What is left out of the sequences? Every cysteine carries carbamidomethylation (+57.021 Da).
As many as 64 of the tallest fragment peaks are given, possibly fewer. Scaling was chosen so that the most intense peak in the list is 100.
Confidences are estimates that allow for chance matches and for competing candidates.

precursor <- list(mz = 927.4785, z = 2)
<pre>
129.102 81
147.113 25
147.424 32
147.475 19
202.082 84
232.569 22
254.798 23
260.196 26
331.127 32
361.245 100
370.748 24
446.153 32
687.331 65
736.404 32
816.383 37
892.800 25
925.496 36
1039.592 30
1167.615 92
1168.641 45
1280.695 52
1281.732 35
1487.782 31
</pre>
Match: NSEDKIELTSNYVTIK (99%)
Formula: C80H132N20O30
Theoretical neutral mass: 1852.9418 Da
Mass error: +0.3 ppm
Matched intensity: 68%
Backbone bonds with an ion: 10 of 15
Protein: Uncharacterized protein LOC113501898 isoform X1 (LOC113501898, A0A7E5WFT5)
Measured neutral mass: 1852.942 Da
Order not shown by the fragments: N1-S2, T9-V13
Interpreted peaks:
mz,ion
361.25,y(3)
1167.62,y(10)
202.08,b(2)
129.10,y(1)-H2O
687.33,b(6)
1280.70,y(11)
816.38,b(7)
925.50,y(8)
331.13,b(3)
446.15,b(4)
260.20,y(2)
147.11,y(1)

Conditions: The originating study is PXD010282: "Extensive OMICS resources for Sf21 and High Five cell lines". The study covers Spodoptera frugiperda and Trichoplusia ni. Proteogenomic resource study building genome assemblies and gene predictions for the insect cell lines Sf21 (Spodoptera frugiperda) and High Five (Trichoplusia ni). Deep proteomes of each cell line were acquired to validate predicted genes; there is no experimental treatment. Sample details: strain: High Five; material: cells; extract: tryptic peptides, high pH reversed-phase prefractionated; method: MaxQuant Andromeda peak list, HCD FTMS. Digested with trypsin. The software merged each recognised isotope cluster into one peak at charge 1.